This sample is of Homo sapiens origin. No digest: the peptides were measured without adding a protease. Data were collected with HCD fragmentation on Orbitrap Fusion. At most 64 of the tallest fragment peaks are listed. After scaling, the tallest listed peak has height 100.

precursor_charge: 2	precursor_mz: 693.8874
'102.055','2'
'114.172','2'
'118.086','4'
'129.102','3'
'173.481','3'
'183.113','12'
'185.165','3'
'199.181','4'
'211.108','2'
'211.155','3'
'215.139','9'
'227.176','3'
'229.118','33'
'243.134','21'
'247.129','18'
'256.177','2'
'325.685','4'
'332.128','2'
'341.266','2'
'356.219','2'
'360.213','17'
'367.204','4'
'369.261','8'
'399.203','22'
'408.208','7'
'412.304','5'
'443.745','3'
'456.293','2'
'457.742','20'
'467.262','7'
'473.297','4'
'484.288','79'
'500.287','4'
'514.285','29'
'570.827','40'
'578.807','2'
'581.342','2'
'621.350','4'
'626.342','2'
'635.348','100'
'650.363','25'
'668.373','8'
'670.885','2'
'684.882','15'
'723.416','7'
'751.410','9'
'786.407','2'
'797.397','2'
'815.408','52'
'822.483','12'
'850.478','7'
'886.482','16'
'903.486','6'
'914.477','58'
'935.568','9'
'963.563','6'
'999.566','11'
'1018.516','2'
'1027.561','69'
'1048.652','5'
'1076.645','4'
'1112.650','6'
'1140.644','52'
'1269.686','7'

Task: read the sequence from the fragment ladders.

The precursor's neutral mass is 1385.760 Da, given m/z 693.8874 and charge 2+.

Take water plus a proton (19.018) as the start and read the y series from the C-terminus:
y1 118.086: +99.068 = V
y2 247.129: +129.043 = E
y3 360.213: +113.084 = L/I
y4 473.297: +113.084 = L/I
y ion 903.486: +430.189 = an unresolved gap
y ion 1018.516: +115.030 = D
Spacing between the final y ion and MH+: 368.25 = an unresolved gap

b ladder from the N-terminus, baseline proton = 1.007:
b2 256.177: +255.170 = maybe R + V; order not shown
b3 369.261: +113.084 = L/I
b4 484.288: +115.027 = D
b5 581.342: +97.054 = P
b6 668.373: +87.031 = S
b7 815.408: +147.035 = M(+15.99)
b8 914.477: +99.069 = V
b9 1027.561: +113.084 = L/I
b10 1140.644: +113.083 = L/I
b11 1269.686: +129.042 = E
Last b -> MH+ - H2O (whole peptide): 99.07 = V

Combined: <gap 255.170>LDPSM(ox)VLLEV. These steps give only the mass of each gap. Leu and Ile weigh the same, so both are written L.

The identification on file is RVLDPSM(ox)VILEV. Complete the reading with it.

255.170 Da is RV, whose residues add up to 255.170.
Calculated mass 1385.759 Da; observed 1385.760 Da.

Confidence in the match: confident
Fragment matches:
102.055  E immonium
118.086  y1
199.181  internal IL-28
215.139  internal LE-28
227.176  internal IL
229.118  y2-18
243.134  internal LE
247.129  y2
256.177  b2
325.685  b6-18^2+
332.128  internal PSM(ox)
341.266  a3
356.219  internal ILE
360.213  y3
369.261  b3
399.203  b7-18^2+
408.208  b7^2+
456.293  a4
457.742  b8^2+
467.262  b4-17
473.297  y4
484.288  b4
514.285  b9^2+
570.827  b10^2+
581.342  b5
626.342  b11-18^2+
635.348  b11^2+
650.363  b6-18
668.373  b6
684.882  precursor-18^2+
751.410  b7-64
797.397  b7-18
815.408  b7
850.478  b8-64
886.482  a8
903.486  y8
914.477  b8
963.563  b9-64
999.566  a9
1018.516  y9
1027.561  b9
1076.645  b10-64
1112.650  a10
1140.644  b10
1269.686  b11